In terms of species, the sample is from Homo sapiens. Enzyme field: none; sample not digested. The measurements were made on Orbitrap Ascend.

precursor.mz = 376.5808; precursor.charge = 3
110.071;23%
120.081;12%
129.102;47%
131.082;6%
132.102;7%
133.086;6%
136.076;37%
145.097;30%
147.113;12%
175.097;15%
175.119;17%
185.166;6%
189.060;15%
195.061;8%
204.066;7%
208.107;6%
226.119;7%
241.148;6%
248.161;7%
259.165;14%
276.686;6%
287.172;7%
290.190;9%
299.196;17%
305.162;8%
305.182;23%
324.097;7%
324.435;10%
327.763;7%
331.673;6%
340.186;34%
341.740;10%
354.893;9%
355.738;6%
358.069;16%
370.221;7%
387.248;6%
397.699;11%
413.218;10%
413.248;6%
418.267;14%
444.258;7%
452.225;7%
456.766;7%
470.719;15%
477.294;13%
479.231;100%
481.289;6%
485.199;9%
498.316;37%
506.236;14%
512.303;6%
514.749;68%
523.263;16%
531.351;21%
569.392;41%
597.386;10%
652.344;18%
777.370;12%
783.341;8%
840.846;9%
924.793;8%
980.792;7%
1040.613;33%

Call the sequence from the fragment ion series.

The neutral mass is 1126.721 Da for the 3+ precursor at m/z 376.5808.

y ions read from the C-terminal end; the starting point is water plus a proton (19.018):
y1 147.113: +128.095 = K
y2 248.161: +101.048 = T
y3 305.182: +57.021 = G
y4 418.267: +113.085 = L/I
y5 531.351: +113.084 = L/I
Beyond the last y ion, up to the whole peptide (MH+): 596.38 = a stretch of undetermined residues

Starting from a proton (1.007), the b series reads from the N-terminus:
b? 370.221: +369.214 = a stretch of undetermined residues
b? 498.316: +128.095 = K
b? 597.386: +99.070 = V

From these steps alone: [369.214 Da]KVLLGTK. I and L are not distinguished.

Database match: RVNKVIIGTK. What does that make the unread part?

369.214: RVN, 369.212 by calculation
The whole peptide comes to 1126.719 Da, against 1126.721 measured.

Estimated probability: 99%
Peak assignments:
120.081 → b2-NH3^2+
129.102 → y1-H2O
147.113 → y1
241.148 → b4-NH3^2+
248.161 → y2
287.172 → y3-H2O
290.190 → b5-H2O^2+
299.196 → b5^2+
305.182 → y3
355.738 → b6^2+
370.221 → b3
418.267 → y4
481.289 → b4-NH3
498.316 → b4
531.351 → y5
569.392 → a5
597.386 → b5